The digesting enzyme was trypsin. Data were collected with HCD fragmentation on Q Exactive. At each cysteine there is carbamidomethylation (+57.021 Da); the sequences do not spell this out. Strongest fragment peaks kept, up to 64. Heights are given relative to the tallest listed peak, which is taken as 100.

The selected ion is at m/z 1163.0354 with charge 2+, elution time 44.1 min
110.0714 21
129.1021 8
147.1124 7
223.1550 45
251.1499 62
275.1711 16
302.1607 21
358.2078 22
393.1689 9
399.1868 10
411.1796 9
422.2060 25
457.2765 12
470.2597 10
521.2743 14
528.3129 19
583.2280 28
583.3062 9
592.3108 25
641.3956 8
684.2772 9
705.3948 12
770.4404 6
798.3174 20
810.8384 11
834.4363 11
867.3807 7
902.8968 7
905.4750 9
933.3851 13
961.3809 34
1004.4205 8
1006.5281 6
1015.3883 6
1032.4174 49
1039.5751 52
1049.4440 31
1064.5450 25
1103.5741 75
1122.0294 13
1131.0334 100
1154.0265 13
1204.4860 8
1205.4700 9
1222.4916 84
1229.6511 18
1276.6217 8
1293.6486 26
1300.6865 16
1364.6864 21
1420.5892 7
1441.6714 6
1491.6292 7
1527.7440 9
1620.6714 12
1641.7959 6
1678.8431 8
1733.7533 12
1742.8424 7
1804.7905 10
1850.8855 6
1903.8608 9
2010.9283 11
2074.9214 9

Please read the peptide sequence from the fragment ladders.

The neutral mass calculated from the precursor m/z 1163.0354 and charge 2+ is 2324.056 Da.

From a start of water plus a proton (19.018), the y ions read from the C-terminal end:
y1 147.1124: +128.0946 = K
y 275.1711: +128.0587 = a gap that may be Q, or A + G (this step gives no order)
y 422.2060: +147.0349 = M(+15.99)
y 521.2743: +99.0683 = V
y 592.3108: +71.0365 = A
y 705.3948: +113.0840 = L/I
y 834.4363: +129.0415 = E
y 905.4750: +71.0387 = A
y 1006.5281: +101.0531 = T
y 1103.5741: +97.0460 = P
y 1293.6486: +190.0745 = W(+3.99)
y 1364.6864: +71.0378 = A
y 1527.7440: +163.0576 = Y
y 1641.7959: +114.0519 = N
y 1742.8424: +101.0465 = T
y 2074.9214: +332.0790 = a stretch that the mass alone does not identify
Gap between the last y ion and the whole peptide (MH+): 250.14 = a gap that may be H + L/I (this step gives no order)

b ions in order from the N-terminus, measured from a proton (1.007):
b2 251.1499: +250.1426 = a gap that may be H + L/I (this step gives no order)
b3 411.1796: +160.0297 = C(+57.02)
b5 583.2280: +172.0484 = a gap that may be D + G (this step gives no order)
b6 684.2772: +101.0492 = T
b7 798.3174: +114.0402 = N
b8 961.3809: +163.0635 = Y
b9 1032.4174: +71.0365 = A
b10 1222.4916: +190.0742 = W(+3.99)
b12 1420.5892: +198.0976 = a gap that may be P + T (this step gives no order)
b13 1491.6292: +71.0400 = A
b14 1620.6714: +129.0422 = E
b15 1733.7533: +113.0819 = L/I
b16 1804.7905: +71.0372 = A
b17 1903.8608: +99.0703 = V

Reading, N- to C-terminus: (250.1426 Da)C(172.0484 Da)TNYAW(+3.99)PTAELAVM(+15.99)(128.0587 Da)K (unresolved stretches are given as masses). Leu and Ile weigh the same, so both are written L.

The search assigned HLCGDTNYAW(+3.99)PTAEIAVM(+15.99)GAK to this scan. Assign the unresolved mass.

250.1426: HL, 250.143 by calculation
172.0484: GD, 172.048 by calculation
128.0587: GA, 128.059 by calculation
Calculated mass 2324.057 Da; observed 2324.056 Da.

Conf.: 0.90
Peaks accounted for:
- 110.0714: Imm-H
- 129.1021: y1-H2O
- 147.1124: y1
- 223.1550: a2
- 251.1499: b2
- 275.1711: y3
- 358.2078: y4-CH4SO
- 393.1689: b3-H2O
- 399.1868: int. PTAE
- 411.1796: b3
- 422.2060: y4
- 457.2765: y5-CH4SO
- 521.2743: y5
- 528.3129: y6-CH4SO
- 583.2280: b5
- 583.3062: int. PTAEIA
- 592.3108: y6
- 641.3956: y7-CH4SO
- 684.2772: b6
- 705.3948: y7
- 770.4404: y8-CH4SO
- 798.3174: b7
- 810.8384: b14++
- 834.4363: y8
- 867.3807: b15++
- 902.8968: b16++
- 905.4750: y9
- 933.3851: a8
- 961.3809: b8
- 1004.4205: a9
- 1006.5281: y10
- 1015.3883: b9-NH3
- 1032.4174: b9
- 1039.5751: y11-CH4SO
- 1103.5741: y11
- 1131.0334: precursor-CH4SO++
- 1154.0265: precursor-H2O++
- 1204.4860: b10-H2O
- 1205.4700: b10-NH3
- 1222.4916: b10
- 1229.6511: y12-CH4SO
- 1276.6217: y12-NH3
- 1293.6486: y12
- 1300.6865: y13-CH4SO
- 1364.6864: y13
- 1420.5892: b12
- 1491.6292: b13
- 1527.7440: y14
- 1620.6714: b14
- 1641.7959: y15
- 1678.8431: y16-CH4SO
- 1733.7533: b15
- 1742.8424: y16
- 1804.7905: b16
- 1850.8855: y18-CH4SO
- 1903.8608: b17
- 2010.9283: y19-CH4SO
- 2074.9214: y19